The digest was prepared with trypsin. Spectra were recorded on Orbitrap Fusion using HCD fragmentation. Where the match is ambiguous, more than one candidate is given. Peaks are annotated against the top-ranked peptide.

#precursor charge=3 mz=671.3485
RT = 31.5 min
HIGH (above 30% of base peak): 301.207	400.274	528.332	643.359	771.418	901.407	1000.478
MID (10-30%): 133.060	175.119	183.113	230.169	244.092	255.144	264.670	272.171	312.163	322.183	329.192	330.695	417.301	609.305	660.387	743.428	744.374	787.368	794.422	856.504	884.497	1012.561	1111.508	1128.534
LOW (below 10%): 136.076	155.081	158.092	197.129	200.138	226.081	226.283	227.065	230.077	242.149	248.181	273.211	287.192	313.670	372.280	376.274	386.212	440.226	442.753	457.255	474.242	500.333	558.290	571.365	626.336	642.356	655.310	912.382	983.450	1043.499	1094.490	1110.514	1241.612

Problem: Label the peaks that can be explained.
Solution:
| m/z | ion |
|---|---|
| 175.12 | y1 |
| 272.17 | y2 |
| 329.19 | y3 |
| 457.26 | y4 |
| 787.37 | y7 |
| 901.41 | y8 |
| 1000.48 | y9 |
| 1128.53 | y10 |
| 1241.61 | y11 |
| 301.21 | b1 |
| 400.27 | b2 |
| 528.33 | b3 |
| 643.36 | b4 |
| 771.42 | b5 |
| 884.50 | b6 |
| 1012.56 | b7 |
| 158.09 | y1-NH3 |
| 255.14 | y2-NH3 |
| 312.16 | y3-NH3 |
| 440.23 | y4-NH3 |
| 655.31 | y6-NH3 |
| 983.45 | y9-NH3 |
| 1111.51 | y10-NH3 |
| 626.34 | b4-NH3 |
| 273.21 | a1 |
| 372.28 | a2 |
| 500.33 | a3 |
| 743.43 | a5 |
| 856.50 | a6 |
| 155.08 | GP internal |
| 230.08 | ND internal |
| 242.15 | QL internal |
| 244.09 | QD internal |
| 230.17 | cleaved tag |

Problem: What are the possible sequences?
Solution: [+229.1629]-AVQDQLQVNDNTQGPR
How sure: 99%

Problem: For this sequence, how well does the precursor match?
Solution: The calculated value is m/z 671.3501, and the resulting error is -2.4 ppm.